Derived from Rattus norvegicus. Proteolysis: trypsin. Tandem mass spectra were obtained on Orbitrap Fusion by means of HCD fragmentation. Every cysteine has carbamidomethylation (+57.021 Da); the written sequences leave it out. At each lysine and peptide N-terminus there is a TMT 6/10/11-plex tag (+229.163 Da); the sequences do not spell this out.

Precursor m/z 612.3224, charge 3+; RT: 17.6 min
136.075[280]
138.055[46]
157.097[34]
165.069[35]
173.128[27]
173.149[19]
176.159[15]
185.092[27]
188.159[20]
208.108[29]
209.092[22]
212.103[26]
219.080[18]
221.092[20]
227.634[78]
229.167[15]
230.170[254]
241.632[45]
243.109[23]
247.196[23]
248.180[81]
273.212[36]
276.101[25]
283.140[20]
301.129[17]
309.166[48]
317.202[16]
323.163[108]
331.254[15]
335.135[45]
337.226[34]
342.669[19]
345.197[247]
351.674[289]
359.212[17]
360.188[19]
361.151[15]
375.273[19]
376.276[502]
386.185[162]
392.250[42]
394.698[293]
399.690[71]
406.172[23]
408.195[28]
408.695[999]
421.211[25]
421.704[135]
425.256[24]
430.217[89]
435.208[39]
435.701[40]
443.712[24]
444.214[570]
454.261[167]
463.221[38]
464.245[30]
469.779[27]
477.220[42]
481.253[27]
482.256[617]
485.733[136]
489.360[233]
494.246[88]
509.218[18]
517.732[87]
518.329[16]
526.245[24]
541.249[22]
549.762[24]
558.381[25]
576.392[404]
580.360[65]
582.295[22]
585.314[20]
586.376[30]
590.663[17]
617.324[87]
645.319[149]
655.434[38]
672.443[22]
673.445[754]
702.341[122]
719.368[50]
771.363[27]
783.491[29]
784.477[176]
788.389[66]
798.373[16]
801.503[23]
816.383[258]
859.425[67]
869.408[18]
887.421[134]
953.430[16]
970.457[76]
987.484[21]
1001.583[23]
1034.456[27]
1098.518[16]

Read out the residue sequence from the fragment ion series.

The precursor sits at m/z 612.3224 with charge 3+, so the neutral mass is 1833.945 Da.

y ions, from the C-terminus, starting at water plus a proton (19.018):
y1 376.276: +357.258 = K(+229.16)
y2 489.360: +113.084 = L/I
y3 576.392: +87.032 = S
y4 673.445: +97.053 = P
y5 801.503: +128.058 = Q
Interval from the last y ion to the full peptide (MH+): 1033.45 = a stretch of undetermined residues

b series, N-terminal residue first, counted from a proton (1.007):
b1 345.197: +344.190 = D with the terminal +229.16
b2 482.256: +137.059 = H
b3 645.319: +163.063 = Y
b4 702.341: +57.022 = G
b5 816.383: +114.042 = N
b6 887.421: +71.038 = A
b7 1034.456: +147.035 = M(+15.99)

Sequence matched: DHYGNAM[Oxidation]QPSIK (theoretical mass 1833.945 Da). The masses do not tell L from I, so that choice is not read from the ladders.

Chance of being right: 99%
Peak identities:
| m/z | ion |
|---|---|
| 408.695 | b5 2+ |
| 673.445 | y4 |
| 482.256 | b2 |
| 444.214 | b6 2+ |
| 376.276 | y1 |
| 576.392 | y3 |
| 351.674 | b4 2+ |
| 136.075 | immonium Y |
| 816.383 | b5 |
| 230.170 | intact tag |
| 345.197 | b1 |
| 489.360 | y2 |
| 784.477 | y5-NH3 |
| 454.261 | a2 |
| 645.319 | b3 |
| 887.421 | b6 |
| 702.341 | b4 |
| 323.163 | b3 2+ |
| 517.732 | b7 2+ |
| 617.324 | a3 |
| 970.457 | b7-CH4SO |
| 399.690 | b5-H2O 2+ |
| 859.425 | a6 |
| 788.389 | a5 |
| 241.632 | b2 2+ |
| 335.135 | internal YGN |
| 392.250 | y5-H2O 2+ |
| 435.701 | b6-NH3 2+ |
| 435.208 | b6-H2O 2+ |
| 655.434 | y4-H2O |
| 337.226 | y4 2+ |
| 157.097 | internal PS-CO |
| 464.245 | b2-H2O |
| 783.491 | y5-H2O |
| 185.092 | internal PS |
| 1034.456 | b7 |
| 558.381 | y3-H2O |
| 276.101 | internal M[Oxidation]Q |
| 406.172 | internal YGNA |
| 801.503 | y5 |
| 243.109 | internal GNA |
| 221.092 | internal YG |
| 342.669 | b4-H2O 2+ |
| 219.080 | internal AM[Oxidation] |
| 509.218 | b7-NH3 2+ |
| 869.408 | b6-H2O |
| 301.129 | internal HY |
| 1098.518 | b8-CH4SO |
| 317.202 | a1 |
| 798.373 | b5-H2O |